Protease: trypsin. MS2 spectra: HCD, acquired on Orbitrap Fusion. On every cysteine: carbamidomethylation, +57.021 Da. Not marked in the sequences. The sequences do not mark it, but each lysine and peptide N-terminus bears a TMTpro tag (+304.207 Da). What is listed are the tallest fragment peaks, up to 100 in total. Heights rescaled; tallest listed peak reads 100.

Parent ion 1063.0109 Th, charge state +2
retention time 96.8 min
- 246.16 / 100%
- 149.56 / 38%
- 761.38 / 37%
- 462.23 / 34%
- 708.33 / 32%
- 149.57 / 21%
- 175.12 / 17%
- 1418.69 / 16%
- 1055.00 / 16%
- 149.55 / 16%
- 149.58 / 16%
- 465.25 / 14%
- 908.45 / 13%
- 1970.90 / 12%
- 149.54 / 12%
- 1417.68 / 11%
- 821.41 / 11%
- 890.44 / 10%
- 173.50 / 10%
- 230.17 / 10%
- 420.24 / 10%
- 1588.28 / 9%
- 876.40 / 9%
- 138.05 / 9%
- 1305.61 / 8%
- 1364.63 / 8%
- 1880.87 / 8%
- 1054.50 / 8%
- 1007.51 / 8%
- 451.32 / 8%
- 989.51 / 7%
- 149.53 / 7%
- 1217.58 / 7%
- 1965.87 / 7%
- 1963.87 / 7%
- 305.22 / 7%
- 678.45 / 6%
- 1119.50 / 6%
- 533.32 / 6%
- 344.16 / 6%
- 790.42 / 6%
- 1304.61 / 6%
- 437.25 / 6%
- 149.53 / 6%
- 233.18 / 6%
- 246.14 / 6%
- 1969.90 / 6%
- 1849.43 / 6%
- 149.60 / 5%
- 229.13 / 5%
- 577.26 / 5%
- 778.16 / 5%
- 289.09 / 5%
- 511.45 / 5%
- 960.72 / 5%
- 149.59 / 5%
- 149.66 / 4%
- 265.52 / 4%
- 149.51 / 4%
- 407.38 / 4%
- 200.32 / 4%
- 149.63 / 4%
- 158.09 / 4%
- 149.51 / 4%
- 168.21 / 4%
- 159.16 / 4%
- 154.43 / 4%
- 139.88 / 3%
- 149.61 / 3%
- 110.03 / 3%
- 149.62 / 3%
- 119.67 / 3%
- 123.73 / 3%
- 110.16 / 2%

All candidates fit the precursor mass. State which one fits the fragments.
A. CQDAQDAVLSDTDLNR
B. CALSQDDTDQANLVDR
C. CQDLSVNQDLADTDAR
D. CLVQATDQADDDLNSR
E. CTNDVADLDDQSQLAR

C, i.e. CQDLSVNQDLADTDAR.

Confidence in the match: 99%
Identified fragments: 158.09: y1-NH3; 175.12: y1; 229.13: y2-NH3; 246.16: y2; 305.22: cleaved tag; 344.16: y3-NH3; 437.25: a1; 462.23: y4; 465.25: b1; 577.26: y5; 708.33: b3; 761.38: y7; 821.41: b4; 876.40: y8; 890.44: b5-H2O; 908.45: b5; 989.51: b6-H2O; 1007.51: b6; 1054.50: prec-NH3^2; 1055.00: prec-NH3^2 M+1; 1217.58: y11; 1304.61: y12; 1305.61: y12 M+1; 1364.63: b9; 1417.68: y13; 1418.69: y13 M+1